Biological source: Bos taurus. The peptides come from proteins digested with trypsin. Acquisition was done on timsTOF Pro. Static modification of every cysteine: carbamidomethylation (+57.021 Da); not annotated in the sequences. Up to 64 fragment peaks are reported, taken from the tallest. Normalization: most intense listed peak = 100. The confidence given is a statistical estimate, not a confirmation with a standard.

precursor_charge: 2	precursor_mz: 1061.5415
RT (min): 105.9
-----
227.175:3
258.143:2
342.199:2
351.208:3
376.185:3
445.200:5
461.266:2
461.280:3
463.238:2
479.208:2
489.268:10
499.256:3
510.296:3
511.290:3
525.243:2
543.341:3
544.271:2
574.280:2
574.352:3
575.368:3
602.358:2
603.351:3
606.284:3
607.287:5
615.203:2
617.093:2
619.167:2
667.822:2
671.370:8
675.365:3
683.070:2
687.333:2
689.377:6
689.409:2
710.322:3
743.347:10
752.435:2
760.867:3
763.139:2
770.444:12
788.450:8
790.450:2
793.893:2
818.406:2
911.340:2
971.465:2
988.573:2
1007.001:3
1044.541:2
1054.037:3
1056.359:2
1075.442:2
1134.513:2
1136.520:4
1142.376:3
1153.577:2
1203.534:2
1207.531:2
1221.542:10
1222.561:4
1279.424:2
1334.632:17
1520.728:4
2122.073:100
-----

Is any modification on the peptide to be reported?
The answer is no.

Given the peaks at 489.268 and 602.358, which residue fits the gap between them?
The spacing of 113.090 matches leucine or isoleucine (L/I), whose residue mass is 113.084.

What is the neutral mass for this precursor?
2121.068 Da, obtained as 2 × (m/z − 1.00728).

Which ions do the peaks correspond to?
606.28 y5 | 743.35 y6 +H | 971.47 y8 +DL | 1134.51 y9 +Y | 1221.54 y10 +S | 1334.63 y11 +L | 667.82 y11++ | 1520.73 y13 +SV | 760.87 y13++ | 227.18 b2 +LL | 342.20 b3 +D | 489.27 b4 +F | 602.36 b5 +I | 689.38 b6 +S | 788.45 b7 +V | 988.57 b9 +LS | 258.14 y2-H2O | 445.20 y3-NH3 | 1203.53 y10-H2O | 671.37 b6-H2O | 770.44 b7-H2O | 2122.07 prec | 376.19 internal LDF | 479.21 internal LSYD

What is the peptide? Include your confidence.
{"LLDFISVLSYDLHGSWEK": 0.99}

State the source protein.
Oviduct-specific glycoprotein (OVGP1, Q28042), residues 201 to 218.

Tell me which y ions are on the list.
y5, y6, y8, y9, y10, y11 and y13.